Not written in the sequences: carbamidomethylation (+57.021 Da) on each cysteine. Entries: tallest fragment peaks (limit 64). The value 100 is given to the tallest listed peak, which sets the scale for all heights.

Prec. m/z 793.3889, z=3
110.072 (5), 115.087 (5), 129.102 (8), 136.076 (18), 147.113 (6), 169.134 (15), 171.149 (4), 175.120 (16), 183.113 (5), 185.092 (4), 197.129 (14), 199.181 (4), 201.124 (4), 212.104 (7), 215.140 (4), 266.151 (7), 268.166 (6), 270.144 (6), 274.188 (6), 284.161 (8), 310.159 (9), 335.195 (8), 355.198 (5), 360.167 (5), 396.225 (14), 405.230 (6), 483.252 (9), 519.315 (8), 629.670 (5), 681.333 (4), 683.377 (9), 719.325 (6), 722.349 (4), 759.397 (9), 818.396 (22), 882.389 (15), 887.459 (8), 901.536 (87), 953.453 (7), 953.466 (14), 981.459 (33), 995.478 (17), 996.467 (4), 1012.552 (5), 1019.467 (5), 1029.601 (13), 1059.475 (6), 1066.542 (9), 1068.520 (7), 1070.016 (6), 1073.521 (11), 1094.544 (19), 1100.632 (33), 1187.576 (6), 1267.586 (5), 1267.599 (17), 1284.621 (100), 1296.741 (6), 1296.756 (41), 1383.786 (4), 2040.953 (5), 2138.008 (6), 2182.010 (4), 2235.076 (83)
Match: VPFEHAHYLPNGEQK(bio)MVR
Conf.: 90%
Close rivals: nothing close
PTMs: biotinylation on K15
Chemical formula: C107H160N30O28S2
Monoisotopic mass: 2377.1460 Da
Share of listed intensity explained: 38%
Bond coverage: 13 of 17
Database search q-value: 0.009
Taxon: Trypanosoma brucei
Explained peaks: 175.120 [y1]; 274.188 [y2]; 405.230 [y3]; 759.397 [y4]; 887.459 [y5]; 1073.521 [y7]; 1187.576 [y8]; 1284.621 [y9]; 953.466 [y14^2]; 197.129 [b2]; 681.333 [b6]; 818.396 [b7]; 981.459 [b8]; 1094.544 [b9]; 1267.586 [y9-17]; 169.134 [a2]; 1066.542 [a9]; 719.325 [internal-PFEHAH]; 110.072 [H immonium]; 136.076 [Y immonium]

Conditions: Species: Trypanosoma brucei. Sample conditions: material: cells; time: bloodstream form. Proteins were digested with trypsin. Instrument for these spectra: Q Exactive. Charge deconvolution was applied to those fragments whose charge was readable.